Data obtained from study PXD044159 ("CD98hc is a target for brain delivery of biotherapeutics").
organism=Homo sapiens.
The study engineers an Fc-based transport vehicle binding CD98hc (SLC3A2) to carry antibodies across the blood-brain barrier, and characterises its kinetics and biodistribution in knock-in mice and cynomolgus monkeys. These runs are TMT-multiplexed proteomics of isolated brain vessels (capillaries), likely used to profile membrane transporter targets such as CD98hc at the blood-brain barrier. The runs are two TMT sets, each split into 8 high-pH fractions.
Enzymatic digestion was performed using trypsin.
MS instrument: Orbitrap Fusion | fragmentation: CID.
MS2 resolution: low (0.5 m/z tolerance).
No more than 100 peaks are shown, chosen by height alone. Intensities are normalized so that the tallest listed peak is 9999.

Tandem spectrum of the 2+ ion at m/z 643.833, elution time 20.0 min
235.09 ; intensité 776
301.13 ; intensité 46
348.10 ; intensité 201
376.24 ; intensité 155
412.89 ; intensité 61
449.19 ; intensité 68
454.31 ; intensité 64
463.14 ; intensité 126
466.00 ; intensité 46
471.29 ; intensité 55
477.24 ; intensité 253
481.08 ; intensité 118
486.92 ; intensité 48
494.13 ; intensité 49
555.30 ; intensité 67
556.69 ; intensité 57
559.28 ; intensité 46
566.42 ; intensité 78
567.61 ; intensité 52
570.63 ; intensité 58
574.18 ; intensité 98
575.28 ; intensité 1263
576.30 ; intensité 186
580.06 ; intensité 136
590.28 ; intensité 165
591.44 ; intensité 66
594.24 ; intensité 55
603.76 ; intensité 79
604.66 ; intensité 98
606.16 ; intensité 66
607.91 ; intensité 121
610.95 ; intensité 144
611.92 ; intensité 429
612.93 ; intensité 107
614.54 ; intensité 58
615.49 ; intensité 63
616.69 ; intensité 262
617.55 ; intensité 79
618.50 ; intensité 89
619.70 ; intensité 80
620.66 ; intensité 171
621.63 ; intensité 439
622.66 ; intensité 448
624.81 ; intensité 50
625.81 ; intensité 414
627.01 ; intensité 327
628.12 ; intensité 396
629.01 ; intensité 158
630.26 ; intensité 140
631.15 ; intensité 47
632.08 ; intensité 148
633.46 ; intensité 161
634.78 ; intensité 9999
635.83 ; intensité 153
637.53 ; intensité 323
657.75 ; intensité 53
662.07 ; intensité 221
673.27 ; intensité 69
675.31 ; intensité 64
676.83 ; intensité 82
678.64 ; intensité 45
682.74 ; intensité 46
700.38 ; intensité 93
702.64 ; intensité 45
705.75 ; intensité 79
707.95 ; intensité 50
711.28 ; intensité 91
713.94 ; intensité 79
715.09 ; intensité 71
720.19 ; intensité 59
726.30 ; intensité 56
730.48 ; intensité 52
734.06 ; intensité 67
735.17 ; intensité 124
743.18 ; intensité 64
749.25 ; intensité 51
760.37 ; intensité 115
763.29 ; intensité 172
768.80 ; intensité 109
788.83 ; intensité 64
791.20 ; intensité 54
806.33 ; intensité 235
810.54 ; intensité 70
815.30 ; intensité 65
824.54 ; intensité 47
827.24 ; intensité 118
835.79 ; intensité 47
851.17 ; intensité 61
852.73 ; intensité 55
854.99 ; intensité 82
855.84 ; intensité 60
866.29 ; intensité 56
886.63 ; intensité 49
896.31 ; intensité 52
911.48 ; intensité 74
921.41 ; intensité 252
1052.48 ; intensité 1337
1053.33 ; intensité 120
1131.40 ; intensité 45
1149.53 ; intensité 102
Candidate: HPMDTEVTK[TMT6plex]
Probability: 99%
Elemental formula: C52[13C]4H92N13[15N]O18S
Explained intensity: 59%
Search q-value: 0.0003
Species: Homo sapiens
Neutral mass: 1285.651 Da
Fragment annotation:
b2: 235.09
b3-H2O: 348.10
y2: 477.24
y8 2+: 575.28
precursor-H2O 2+: 634.78
y5: 806.33
y6: 921.41
y7: 1052.48
y7 isotope: 1053.33